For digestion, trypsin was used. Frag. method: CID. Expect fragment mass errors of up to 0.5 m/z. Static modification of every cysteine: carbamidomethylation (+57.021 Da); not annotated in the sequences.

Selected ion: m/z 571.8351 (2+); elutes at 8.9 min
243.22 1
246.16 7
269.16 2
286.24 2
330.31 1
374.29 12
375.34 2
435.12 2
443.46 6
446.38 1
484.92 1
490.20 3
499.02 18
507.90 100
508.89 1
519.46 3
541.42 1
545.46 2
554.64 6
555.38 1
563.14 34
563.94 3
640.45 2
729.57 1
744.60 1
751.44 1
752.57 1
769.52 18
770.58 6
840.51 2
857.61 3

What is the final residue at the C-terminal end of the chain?
Lysine, symbol K.

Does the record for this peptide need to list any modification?
None.

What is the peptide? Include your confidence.
ERIAVAEARK
ID confidence: probable, 90%
Close rivals: KERIAVAEAR (unlikely, 10%)

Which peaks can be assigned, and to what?
  269.16 b2-NH3
  374.29 y3
  375.34 y3 M+1
  563.14 parent-H2O++
  640.45 b6
  769.52 b7
  770.58 b7 M+1
  857.61 y8

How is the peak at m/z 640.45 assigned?
The identity of the m/z 640.45 peak is b6: the first 6 residues (ERIAVA), charge 1+.

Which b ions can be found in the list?
b6 and b7.

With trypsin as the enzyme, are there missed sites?
2 missed, following R2 and R9.